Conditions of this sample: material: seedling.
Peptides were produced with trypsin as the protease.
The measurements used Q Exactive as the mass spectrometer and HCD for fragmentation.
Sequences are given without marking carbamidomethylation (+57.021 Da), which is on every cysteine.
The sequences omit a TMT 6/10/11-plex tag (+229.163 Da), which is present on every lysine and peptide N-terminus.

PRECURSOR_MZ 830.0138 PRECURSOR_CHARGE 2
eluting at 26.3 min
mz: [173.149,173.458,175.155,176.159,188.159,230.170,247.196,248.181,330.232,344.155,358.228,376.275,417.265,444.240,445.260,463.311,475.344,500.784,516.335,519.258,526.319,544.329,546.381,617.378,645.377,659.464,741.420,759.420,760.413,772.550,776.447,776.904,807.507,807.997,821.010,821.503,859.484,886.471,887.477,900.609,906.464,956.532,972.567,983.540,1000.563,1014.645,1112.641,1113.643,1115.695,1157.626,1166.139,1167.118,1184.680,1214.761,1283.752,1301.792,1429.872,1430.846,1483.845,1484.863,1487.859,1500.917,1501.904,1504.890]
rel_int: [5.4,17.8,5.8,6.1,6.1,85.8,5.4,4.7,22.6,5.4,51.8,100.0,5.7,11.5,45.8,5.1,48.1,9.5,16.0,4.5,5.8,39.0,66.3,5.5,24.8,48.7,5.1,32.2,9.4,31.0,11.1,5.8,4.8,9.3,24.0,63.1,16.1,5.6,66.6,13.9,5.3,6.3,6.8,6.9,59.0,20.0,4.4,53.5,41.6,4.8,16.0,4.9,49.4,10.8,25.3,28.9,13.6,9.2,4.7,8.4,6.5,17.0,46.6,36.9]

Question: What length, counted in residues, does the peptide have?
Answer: Residues: 11.

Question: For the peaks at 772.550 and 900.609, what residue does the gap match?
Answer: The peaks are 128.059 apart, matching glutamine (Q) with residue mass 128.059.

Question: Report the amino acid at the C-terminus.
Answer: K, lysine.

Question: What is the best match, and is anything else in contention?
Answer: QSVTNQLLAVK
Confidence: almost certain

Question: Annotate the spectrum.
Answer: 376.275 is y1, 230.170 is whole tag, 887.477 is b6, 546.381 is y3, 821.503 is precursor-NH3^2, 1000.563 is b7, 1113.643 is b8, 358.228 is b1, 1184.680 is b9, 659.464 is y4, 475.344 is y2, 445.260 is b2, 1115.695 is y8, 544.329 is b3, 759.420 is b5, 772.550 is y5, 1301.792 is y10, 1283.752 is b10, 645.377 is b4, 821.010 is precursor-H2O^2, 330.232 is a1, 1014.645 is y7, 859.484 is a6, 516.335 is a3, 900.609 is y6, 1214.761 is y9, 983.540 is b7-NH3, 972.567 is a7, 526.319 is b3-H2O, 417.265 is a2, 617.378 is a4, 344.155 is internal-TNQ

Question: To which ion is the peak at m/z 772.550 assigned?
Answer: The peak at m/z 772.550 is assigned to y5, which represents the last 5 residues (LLAVK), charge 1+.

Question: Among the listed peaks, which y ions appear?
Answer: y1, y2, y3, y4, y5, y6, y7, y8, y9 and y10.